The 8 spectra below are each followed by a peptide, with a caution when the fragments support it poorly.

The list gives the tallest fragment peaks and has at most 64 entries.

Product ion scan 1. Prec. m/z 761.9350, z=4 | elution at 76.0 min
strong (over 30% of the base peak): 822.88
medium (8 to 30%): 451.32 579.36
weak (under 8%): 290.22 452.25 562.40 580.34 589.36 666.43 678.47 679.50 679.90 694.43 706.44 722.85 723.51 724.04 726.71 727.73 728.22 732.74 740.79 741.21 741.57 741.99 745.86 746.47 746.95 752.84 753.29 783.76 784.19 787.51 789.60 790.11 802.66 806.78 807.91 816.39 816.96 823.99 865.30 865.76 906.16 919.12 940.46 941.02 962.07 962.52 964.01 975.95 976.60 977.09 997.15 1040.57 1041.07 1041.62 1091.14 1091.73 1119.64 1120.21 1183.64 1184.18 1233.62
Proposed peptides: {"[TMTpro]-ANVPNK[TMTpro]VIQC[Carbamidomethyl]FAETGQVQK[TMTpro] isolated at M+1": 0.98}
PTMs: a TMTpro tag on the N-terminus, a TMTpro tag on K6, carbamidomethylation on C10 and a TMTpro tag on K19 | Calculated mass: 3042.7106 Da | Explained intensity: 20% | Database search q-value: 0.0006 | Taxon: Homo sapiens | Precursor neutral mass: 3043.711 Da (M+1 peak)
Explained peaks: 451.32 y1; 579.36 y2; 678.47 y3; 1040.57 b13++; 562.40 y2-NH3; 452.25 y1 isotope; 580.34 y2 isotope; 679.50 y3 isotope

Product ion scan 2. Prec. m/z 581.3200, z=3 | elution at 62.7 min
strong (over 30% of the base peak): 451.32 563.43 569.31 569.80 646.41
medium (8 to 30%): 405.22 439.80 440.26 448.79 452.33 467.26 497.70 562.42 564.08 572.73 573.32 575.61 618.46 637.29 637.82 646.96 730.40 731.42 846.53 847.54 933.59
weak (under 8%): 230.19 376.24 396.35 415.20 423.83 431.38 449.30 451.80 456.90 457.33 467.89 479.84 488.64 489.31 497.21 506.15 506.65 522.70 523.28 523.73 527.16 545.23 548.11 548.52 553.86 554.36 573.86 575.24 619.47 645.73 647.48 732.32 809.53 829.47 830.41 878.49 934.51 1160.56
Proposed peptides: {"[TMTpro]-ALELDSN[Deamidated]NEK[TMTpro]": 0.55, "[TMTpro]-ALELDSNN[Deamidated]EK[TMTpro]": 0.40}
The doubt is over which residue is modified.
Taxon: Homo sapiens | Precursor neutral mass: 1740.938 Da
Explained peaks, taking the likeliest candidate: 451.32 y1; 809.53 y4; 405.22 y4++; 448.79 y5++; 376.24 b1; 489.31 b2; 731.42 b4; 846.53 b5; 423.83 b5++; 933.59 b6; 467.26 b6++; 646.41 b9++; 562.42 y2-H2O; 878.49 y5-H2O; 439.80 y5-H2O++; 553.86 y7-H2O++; 572.73 b8-H2O++; 637.29 b9-H2O++; 618.46 b3 or y8-H2O++; 575.61 precursor-H2O+++; 732.32 b4 isotope; 847.54 b5 isotope; 934.51 b6 isotope

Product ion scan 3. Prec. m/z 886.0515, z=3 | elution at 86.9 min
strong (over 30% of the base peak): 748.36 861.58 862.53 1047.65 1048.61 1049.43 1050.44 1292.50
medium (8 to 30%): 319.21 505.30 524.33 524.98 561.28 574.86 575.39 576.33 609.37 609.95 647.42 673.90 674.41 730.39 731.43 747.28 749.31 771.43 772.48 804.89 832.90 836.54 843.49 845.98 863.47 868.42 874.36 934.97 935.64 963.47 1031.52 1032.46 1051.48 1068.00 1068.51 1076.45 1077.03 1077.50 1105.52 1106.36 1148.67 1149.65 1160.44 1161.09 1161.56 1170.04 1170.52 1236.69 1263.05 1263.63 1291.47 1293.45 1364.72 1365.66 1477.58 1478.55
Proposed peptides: {"[TMTpro]-DNLTLWTSEN[Deamidated]QGDEGDAGEGEN": 0.40, "[TMTpro]-DN[Deamidated]LTLWTSENQGDEGDAGEGEN": 0.25, "[TMTpro]-DNLTLWTSENQ[Deamidated]GDEGDAGEGEN": 0.15}
The doubt is over which residue is modified.
Precursor neutral mass: 2655.133 Da
Explained peaks, taking the likeliest candidate: 319.21 y3; 505.30 y5; 576.33 y6; 748.36 y8; 1049.43 y11; 1292.50 y13; 647.42 b3; 861.58 b5; 1047.65 b6; 1148.67 b7; 1364.72 b9; 832.90 b12++; 1076.45 b17++; 843.49 b5-H2O; 730.39 b4-H2O or y8-H2O; 1160.44 y12-NH3 or b19-H2O++; 749.31 y8 isotope; 862.53 b5 isotope; 1050.44 y11 isotope; 1149.65 b7 isotope; 1293.45 y13 isotope

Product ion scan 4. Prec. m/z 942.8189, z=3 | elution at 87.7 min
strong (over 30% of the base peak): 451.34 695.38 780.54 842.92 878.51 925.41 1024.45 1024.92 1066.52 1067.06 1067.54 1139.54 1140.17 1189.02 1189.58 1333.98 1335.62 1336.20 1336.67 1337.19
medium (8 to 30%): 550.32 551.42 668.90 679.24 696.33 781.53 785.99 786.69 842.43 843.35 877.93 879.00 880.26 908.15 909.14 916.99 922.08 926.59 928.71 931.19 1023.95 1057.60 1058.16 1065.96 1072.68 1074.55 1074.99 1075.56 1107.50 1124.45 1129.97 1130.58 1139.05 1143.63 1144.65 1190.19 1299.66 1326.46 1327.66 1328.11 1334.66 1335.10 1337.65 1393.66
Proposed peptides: {"[TMTpro]-MSGN[Deamidated]GRELGEYALAEYTEVK[TMTpro]": 0.95}
PTMs: a TMTpro tag on the N-terminus, deamidation on N4 and a TMTpro tag on K20 | Calculated mass: 2825.4403 Da | Explained intensity: 42% | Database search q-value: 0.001 | Taxon: Homo sapiens | Precursor neutral mass: 2825.435 Da
Explained peaks: 451.34 y1; 550.32 y2; 780.54 y4; 1072.68 y6; 1143.63 y7; 1327.66 y9; 1067.06 y16++; 695.38 b4; 1336.67 b10; 668.90 b10++; 785.99 b12++; 842.92 b13++; 877.93 b14++; 1024.45 b16++; 1074.99 b17++; 1139.05 b18++; 1189.02 b19++; 1057.60 y16-H2O++; 1189.58 b9-H2O; 696.33 b4 isotope; 781.53 y4 isotope

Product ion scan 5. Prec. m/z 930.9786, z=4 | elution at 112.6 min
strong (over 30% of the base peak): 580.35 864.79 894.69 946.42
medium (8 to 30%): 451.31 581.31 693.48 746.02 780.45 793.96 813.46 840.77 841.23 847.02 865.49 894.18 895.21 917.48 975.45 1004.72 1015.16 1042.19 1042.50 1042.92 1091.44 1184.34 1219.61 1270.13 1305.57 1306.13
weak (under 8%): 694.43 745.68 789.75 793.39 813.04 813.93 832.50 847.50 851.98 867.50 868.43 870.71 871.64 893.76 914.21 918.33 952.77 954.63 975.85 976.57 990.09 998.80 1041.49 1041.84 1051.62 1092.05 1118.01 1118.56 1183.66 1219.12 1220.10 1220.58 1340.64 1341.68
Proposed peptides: {"[TMTpro]-EK[TMTpro]LC[Carbamidomethyl]YVALDFEQ[Deamidated]EMATAASSSSLEK[TMTpro]": 0.80}
Precursor neutral mass: 3719.885 Da
Explained peaks: 451.31 y1; 580.35 y2; 693.48 y3; 780.45 y4; 867.50 y5; 954.63 y6; 1041.49 y7; 793.96 b8++; 1118.01 b13++; 1219.61 b15++; 1270.13 b16++; 1305.57 b17++; 1340.64 b18++; 581.31 y2 isotope

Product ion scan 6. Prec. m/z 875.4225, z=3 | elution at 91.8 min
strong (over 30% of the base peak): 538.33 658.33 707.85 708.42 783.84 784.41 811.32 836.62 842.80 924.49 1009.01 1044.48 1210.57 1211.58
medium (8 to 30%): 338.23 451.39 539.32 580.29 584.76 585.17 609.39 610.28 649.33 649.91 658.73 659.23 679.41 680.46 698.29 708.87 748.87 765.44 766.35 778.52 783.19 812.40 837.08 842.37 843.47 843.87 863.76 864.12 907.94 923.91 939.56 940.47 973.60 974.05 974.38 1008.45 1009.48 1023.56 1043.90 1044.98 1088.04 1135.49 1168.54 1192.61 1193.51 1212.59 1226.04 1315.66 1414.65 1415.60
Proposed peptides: {"[TMTpro]-DFMIQGGDFVN[Deamidated]GDGTGVASIYR": 0.40}
Precursor neutral mass: 2623.246 Da
Explained peaks: 338.23 y2; 451.39 y3; 538.33 y4; 609.39 y5; 708.42 y6; 765.44 y7; 1210.57 y12; 843.47 y17++; 698.29 b3; 811.32 b4; 939.56 b5; 1168.54 b8; 1315.66 b9; 658.33 b9++; 1414.65 b10; 707.85 b10++; 1008.45 b17++; 1044.48 b18++; 1192.61 y12-H2O; 842.37 b13-H2O++; 812.40 b4 isotope; 940.47 b5 isotope; 1211.58 y12 isotope

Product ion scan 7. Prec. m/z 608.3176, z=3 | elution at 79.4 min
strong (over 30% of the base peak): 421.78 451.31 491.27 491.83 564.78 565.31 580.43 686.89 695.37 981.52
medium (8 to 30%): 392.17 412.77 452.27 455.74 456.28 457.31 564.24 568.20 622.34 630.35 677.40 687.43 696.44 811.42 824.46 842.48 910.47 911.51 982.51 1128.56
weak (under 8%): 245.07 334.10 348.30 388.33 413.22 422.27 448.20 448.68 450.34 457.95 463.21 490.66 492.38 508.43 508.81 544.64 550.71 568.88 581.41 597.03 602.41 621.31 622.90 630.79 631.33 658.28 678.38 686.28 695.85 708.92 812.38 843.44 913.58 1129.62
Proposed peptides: {"[TMTpro]-N[Deamidated]FEDVAFDEK[TMTpro]": 0.95}
PTMs: a TMTpro tag on the N-terminus, deamidation on N1 and a TMTpro tag on K10 | Calculated mass: 1821.9282 Da | Explained intensity: 63% | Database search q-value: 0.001 | Taxon: Homo sapiens | Precursor neutral mass: 1821.931 Da
Explained peaks: 451.31 y1; 580.43 y2; 695.37 y3; 348.30 y3++; 842.48 y4; 421.78 y4++; 913.58 y5; 457.31 y5++; 564.24 y7++; 811.42 b4; 910.47 b5; 455.74 b5++; 981.52 b6; 491.27 b6++; 1128.56 b7; 622.34 b8++; 686.89 b9++; 677.40 y3-H2O; 824.46 y4-H2O; 452.27 y1 isotope; 581.41 y2 isotope; 812.38 b4 isotope; 843.44 y4 isotope; 911.51 b5 isotope; 982.51 b6 isotope; 1129.62 b7 isotope

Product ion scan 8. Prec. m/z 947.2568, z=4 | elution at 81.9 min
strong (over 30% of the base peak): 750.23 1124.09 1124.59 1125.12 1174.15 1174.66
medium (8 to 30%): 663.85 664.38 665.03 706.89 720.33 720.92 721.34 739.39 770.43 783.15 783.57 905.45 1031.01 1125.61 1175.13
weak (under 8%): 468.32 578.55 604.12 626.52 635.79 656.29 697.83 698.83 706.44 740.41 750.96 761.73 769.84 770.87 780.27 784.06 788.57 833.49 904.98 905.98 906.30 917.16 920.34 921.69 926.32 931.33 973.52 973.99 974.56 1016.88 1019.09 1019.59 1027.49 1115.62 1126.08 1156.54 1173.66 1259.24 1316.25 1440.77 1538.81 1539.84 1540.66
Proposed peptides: {"[TMTpro]-YASIC[Carbamidomethyl]QQN[Deamidated]GIVPIVEPEILPDGDHDLK[TMTpro]R": 0.35}
Precursor neutral mass: 3784.998 Da
Explained peaks: 720.33 y3; 905.45 y13++; 1019.09 y15++; 1124.59 y17++; 750.23 y17+++; 1174.15 y18++; 1316.25 y21++; 468.32 b1; 626.52 b3; 739.39 b4; 1027.49 b6; 664.38 b9++; 1440.77 b10; 720.92 b10++; 1539.84 b11; 770.43 b11++; 783.15 y18+++ or y11-H2O++; 740.41 b4 isotope; 1540.66 b11 isotope

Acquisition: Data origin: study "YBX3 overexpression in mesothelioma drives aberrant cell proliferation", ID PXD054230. Sampled organism(s): Homo sapiens. Recorded for this sample: material: cultured cells; mixed conditions: mesothelioma patient-derived cell lines 7T, 8T, 13T and healthy primary control cells. Proteins were digested with trypsin. The mass spectrometer used was Orbitrap Fusion Lumos, with CID as the fragmentation method. Fragments were measured at unit resolution, so match them within 0.5 m/z.